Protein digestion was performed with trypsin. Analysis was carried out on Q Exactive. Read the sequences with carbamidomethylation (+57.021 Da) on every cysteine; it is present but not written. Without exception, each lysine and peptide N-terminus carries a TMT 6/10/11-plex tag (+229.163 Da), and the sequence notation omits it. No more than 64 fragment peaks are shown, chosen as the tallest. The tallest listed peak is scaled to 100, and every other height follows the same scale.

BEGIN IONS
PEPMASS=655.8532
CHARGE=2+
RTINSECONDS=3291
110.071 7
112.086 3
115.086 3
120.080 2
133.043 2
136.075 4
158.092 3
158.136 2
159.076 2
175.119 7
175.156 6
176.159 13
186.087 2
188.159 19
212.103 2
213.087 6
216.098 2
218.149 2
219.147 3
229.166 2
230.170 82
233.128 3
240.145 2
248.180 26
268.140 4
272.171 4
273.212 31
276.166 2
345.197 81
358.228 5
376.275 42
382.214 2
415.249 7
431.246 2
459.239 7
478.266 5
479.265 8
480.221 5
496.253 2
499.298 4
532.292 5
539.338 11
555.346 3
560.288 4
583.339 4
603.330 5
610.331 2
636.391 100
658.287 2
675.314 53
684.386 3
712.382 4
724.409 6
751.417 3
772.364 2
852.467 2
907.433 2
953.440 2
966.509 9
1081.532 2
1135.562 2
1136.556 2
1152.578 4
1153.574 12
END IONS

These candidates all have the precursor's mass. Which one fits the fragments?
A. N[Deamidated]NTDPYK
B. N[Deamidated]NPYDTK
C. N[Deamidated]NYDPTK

Choice A (N[Deamidated]NTDPYK). Matched b and y ions per candidate: 11 for A, 5 for B and 5 for C.

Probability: 0.99
Matched peaks: 636.39 is y3, 230.17 is whole tag, 345.20 is b1, 675.31 is b4, 376.28 is y1, 539.34 is y2, 966.51 is y6, 459.24 is b2, 213.09 is internal DP, 532.29 is a3, 136.08 is imm. Y, 560.29 is b3, 751.42 is y4, 216.10 is internal NT, 852.47 is y5, 772.36 is b5, 431.25 is a2, 658.29 is b4-NH3